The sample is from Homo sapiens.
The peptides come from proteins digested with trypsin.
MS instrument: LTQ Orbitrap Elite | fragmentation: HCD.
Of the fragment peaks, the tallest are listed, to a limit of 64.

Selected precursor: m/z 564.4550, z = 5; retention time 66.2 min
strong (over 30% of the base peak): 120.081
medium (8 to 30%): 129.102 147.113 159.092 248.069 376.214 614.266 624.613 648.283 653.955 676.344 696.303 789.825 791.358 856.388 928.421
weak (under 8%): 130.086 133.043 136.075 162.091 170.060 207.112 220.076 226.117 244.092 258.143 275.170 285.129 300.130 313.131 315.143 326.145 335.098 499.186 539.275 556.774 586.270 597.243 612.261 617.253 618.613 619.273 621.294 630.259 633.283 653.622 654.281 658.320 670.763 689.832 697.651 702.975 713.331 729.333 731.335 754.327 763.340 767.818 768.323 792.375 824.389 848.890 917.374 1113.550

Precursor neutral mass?
The value is 2817.239 Da, the product of (m/z − 1.00728) and 5.

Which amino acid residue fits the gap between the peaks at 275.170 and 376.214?
The match is threonine (T): gap 101.044, residue mass 101.048.

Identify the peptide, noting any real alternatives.
WQQGNVFSC[Carbamidomethyl]SVM[Oxidation]HEALHN[Deamidated]HYTQK, probability 95%

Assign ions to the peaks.
ion	m/z
imm F	120.081
y1-18	129.102
y1-17	130.086
imm C(cam)	133.043
imm Y	136.075
y1	147.113
imm W	159.092
y5(3+)	226.117
int SC[Carbamidomethyl]	248.069
y2-17	258.143
y2	275.170
int QGN	300.130
b2	315.143
int SC[Carbamidomethyl]S	335.098
y3	376.214
y4	539.275
y9(2+)	556.774
a5	586.270
b5-17	597.243
b5	614.266
y10(2+)	621.294
y15(3+)	624.613
y16(3+)	653.622
y16(3+) 13C	653.955
y5-18	658.320
y5	676.344
y11(2+)	689.832
b6-17	696.303
b6	713.331
y12-18(2+)	754.327
y12(2+)	763.340
y6	791.358
y14-64(2+)	824.389
y14(2+)	856.388
y7	928.421

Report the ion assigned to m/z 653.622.
That's y16(3+) at m/z 653.622, in other words the last 16 residues (SCSVMHEALHNHYTQK), charge 3+.

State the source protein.
Immunoglobulin gamma-1 heavy chain (P0DOX5), residues 419 to 441 (not unique: other genes encoding it, 2).